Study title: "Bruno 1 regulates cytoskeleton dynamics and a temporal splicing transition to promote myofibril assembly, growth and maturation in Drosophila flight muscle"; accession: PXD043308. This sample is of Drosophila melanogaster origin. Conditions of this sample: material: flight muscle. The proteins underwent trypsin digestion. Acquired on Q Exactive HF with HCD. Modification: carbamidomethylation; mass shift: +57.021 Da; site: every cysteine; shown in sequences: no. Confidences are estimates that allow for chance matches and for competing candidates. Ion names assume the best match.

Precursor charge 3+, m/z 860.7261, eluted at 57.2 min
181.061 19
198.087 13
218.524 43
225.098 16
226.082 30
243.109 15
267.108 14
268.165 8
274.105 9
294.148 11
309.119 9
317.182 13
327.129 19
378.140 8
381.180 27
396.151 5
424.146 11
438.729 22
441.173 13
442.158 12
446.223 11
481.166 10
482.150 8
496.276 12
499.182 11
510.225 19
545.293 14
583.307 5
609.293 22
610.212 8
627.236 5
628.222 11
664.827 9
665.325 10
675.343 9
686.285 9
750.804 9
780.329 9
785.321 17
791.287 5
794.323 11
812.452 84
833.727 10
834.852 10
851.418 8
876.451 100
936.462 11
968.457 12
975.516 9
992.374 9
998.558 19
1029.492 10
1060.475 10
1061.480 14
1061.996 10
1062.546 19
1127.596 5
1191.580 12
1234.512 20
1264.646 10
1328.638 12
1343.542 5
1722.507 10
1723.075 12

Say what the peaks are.
  225.098 b_2-H2O
  226.082 b_2-NH3
  243.109 b_2
  267.108 int EH
  268.165 int PGI
  274.105 int TDG
  294.148 y_2
  317.182 y_3-CH4SO
  327.129 b_3-NH3
  378.140 int EHE-H2O
  381.180 y_3
  396.151 int EHE
  438.729 y_8 2+
  441.173 b_4-H2O
  442.158 b_4-NH3
  446.223 y_4-CH4SO
  496.276 int PGIVE
  499.182 b_5-NH3
  510.225 y_4
  545.293 y_5-CH4SO
  583.307 int PGIVES
  609.293 y_5
  627.236 b_6-H2O
  628.222 b_6-NH3
  664.827 y_12 2+
  665.325 y_12 2+ isotope
  686.285 b_12-H2O 2+
  750.804 b_13-H2O 2+
  791.287 b_7-NH3
  794.323 b_14-H2O 2+
  812.452 y_8-CH4SO
  851.418 y_15 2+
  876.451 y_8
  936.462 y_17-CH4SO 2+
  968.457 y_17 2+
  975.516 y_9
  992.374 b_9-H2O
  1029.492 y_19-CH4SO 2+
  1061.480 y_19 2+
  1062.546 y_10
  1127.596 y_11-CH4SO
  1191.580 y_11
  1234.512 b_11-H2O
  1264.646 y_12-CH4SO
  1328.638 y_12

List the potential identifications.
QNTDGEYAMLEHESVPGIVESM(+15.99)K - high

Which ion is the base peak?
mz=876.451; ion=y_8; description=the last 8 residues (PGIVESMK), charge 1+